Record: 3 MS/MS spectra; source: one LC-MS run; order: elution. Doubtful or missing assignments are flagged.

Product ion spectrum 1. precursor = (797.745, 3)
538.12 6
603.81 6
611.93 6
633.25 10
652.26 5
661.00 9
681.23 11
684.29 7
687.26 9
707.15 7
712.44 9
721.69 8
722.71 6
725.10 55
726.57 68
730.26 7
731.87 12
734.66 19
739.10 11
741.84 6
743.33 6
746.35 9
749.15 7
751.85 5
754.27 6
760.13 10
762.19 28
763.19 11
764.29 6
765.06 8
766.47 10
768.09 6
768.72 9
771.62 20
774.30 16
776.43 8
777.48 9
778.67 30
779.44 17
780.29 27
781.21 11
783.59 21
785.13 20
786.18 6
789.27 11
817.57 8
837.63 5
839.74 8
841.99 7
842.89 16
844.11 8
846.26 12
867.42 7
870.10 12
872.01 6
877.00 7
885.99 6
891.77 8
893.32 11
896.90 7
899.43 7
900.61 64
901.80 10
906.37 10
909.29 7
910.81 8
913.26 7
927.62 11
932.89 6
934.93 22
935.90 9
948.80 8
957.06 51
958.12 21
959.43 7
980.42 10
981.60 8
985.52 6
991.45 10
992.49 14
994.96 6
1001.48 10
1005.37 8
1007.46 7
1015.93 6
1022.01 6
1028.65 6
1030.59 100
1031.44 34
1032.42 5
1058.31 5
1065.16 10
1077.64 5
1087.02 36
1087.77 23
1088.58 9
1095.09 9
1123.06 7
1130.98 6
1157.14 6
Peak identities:
- y18+++, 725.10
- y13++, 778.67
- y14++, 842.89
- y15++, 900.61
- y16++, 957.06
- y8, 980.42
- y8 isotope, 981.60
- y17++, 1030.59
- y18++, 1087.02
Shortlist:
1) AFIFIDESHITHAFTWLSQK - 0.98

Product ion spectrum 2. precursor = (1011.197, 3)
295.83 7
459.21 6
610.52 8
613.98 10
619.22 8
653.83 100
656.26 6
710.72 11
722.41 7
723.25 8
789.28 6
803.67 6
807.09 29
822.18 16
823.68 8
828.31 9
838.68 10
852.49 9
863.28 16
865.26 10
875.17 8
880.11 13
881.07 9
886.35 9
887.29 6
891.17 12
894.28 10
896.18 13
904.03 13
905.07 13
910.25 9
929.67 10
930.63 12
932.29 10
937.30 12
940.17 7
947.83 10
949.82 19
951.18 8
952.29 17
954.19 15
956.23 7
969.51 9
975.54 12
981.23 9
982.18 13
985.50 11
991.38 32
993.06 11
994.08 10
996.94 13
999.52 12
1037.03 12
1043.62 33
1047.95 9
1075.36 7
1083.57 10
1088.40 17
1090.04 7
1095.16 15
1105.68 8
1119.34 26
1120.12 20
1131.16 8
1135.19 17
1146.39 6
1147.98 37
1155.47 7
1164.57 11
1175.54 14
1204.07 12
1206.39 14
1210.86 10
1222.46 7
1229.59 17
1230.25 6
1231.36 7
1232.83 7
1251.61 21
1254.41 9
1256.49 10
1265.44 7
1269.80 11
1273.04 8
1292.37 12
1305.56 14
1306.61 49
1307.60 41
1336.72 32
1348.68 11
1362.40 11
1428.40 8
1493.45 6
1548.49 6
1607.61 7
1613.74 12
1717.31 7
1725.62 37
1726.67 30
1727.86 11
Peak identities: none made
Shortlist: unidentified

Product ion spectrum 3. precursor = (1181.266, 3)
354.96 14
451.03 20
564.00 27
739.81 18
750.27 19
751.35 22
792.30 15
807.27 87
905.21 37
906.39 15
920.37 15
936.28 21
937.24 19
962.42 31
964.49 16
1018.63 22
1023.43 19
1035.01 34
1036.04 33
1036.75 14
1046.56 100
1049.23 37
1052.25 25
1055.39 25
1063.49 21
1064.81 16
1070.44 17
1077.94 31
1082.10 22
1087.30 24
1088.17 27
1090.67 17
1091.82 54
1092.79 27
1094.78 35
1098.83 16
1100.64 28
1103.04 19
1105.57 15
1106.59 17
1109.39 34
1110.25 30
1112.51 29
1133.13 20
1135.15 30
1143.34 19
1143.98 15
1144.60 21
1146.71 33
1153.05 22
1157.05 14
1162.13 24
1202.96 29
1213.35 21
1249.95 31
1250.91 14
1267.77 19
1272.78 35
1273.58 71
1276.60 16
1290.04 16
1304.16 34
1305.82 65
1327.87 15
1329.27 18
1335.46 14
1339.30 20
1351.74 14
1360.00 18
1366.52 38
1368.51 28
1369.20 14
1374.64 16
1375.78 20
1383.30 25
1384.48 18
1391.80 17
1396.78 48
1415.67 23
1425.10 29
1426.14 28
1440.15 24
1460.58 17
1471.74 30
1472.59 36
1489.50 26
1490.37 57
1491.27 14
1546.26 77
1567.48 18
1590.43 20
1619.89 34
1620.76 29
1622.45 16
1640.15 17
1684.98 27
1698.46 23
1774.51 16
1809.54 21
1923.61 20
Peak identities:
- y3, 451.03
- y6, 750.27
- b14++, 792.30
- y7, 807.27
- b16++, 905.21
- y8, 936.28
- b17++, 962.42
- y9, 1049.23
- b10-NH3, 1112.51
- y29+++, 1143.34
- b22++, 1304.16
- b23++, 1368.51
- b24++, 1396.78
- b25++, 1425.10
- y12, 1472.59
- b27++, 1546.26
- b28++ or y13, 1619.89
Shortlist:
1) NLIQLYAAIETSHEIILFMEYIEGGELFER - 0.90

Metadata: The peptides come from proteins digested with trypsin. Tandem mass spectra were obtained by CID. Fragments were measured at unit resolution, so match them within 0.5 m/z.